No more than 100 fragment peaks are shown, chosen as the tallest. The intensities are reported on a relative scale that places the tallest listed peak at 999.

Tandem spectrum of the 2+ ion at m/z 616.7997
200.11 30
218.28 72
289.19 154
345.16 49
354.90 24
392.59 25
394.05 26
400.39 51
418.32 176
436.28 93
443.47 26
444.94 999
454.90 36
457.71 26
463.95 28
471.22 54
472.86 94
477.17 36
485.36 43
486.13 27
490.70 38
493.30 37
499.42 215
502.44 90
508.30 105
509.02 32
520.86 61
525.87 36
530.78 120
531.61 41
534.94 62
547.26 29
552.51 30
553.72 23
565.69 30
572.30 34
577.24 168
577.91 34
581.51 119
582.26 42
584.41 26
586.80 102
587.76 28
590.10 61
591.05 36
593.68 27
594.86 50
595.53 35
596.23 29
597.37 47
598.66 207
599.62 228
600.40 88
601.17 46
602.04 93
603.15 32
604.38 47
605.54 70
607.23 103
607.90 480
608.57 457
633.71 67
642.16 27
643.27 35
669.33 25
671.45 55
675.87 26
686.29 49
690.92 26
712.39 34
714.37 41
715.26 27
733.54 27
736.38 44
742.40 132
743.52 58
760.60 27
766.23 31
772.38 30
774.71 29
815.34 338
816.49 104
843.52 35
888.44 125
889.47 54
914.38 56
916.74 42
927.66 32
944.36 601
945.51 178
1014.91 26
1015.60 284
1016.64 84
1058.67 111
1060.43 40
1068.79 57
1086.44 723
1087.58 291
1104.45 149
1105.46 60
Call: ATGDNRAEEAAK (0.99)
Mass error: +4.5 ppm; Matched intensity: 51%; Bonds covered: 9 of 11; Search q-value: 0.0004; Source protein: Cell division protein FtsZ (ftsZ, A0A1F2PHG6); Protein's organism: Acetobacterium wieringae; Measured neutral mass: 1231.585 Da; Stretches of unproven order: N5-A7
Labelled peaks: 200.11 (y2-H2O), 218.28 (y2), 289.19 (y3), 345.16 (b4), 418.32 (y4), 444.94 (y8^2+), 472.86 (b9^2+), 502.44 (y9^2+), 508.30 (b10^2+), 530.78 (y10^2+), 547.26 (y5), 581.51 (y11^2+), 607.90 (prec-H2O^2+), 669.33 (b7-NH3), 686.29 (b7), 815.34 (b8), 816.49 (b8 M+1), 888.44 (y8), 889.47 (y8 M+1), 944.36 (b9), 945.51 (b9 M+1), 1060.43 (y10), 1086.44 (b11), 1087.58 (b11 M+1)

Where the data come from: The study covers Acetobacterium wieringae and Anaerotignum neopropionicum DSM 3847. The sample: strain: Acetobacterium wieringae strain JM + Anaerotignum neopropionicum DSM 3847; material: cell pellet; treatment: carbon monoxide with 20 mM acetate; medium: basal medium with 1 mM formate, 0.1 g/L yeast extract, 20 mM acetate, CO/N2/CO2 (50:30:20) headspace; time: day 4; extract: SDS lysate, in-gel trypsin digest; fraction: gel slice 2. Protease for the digest: trypsin. Run on LTQ Orbitrap, fragmented with CID. Fragment masses are of low resolution, good to about 0.5 m/z.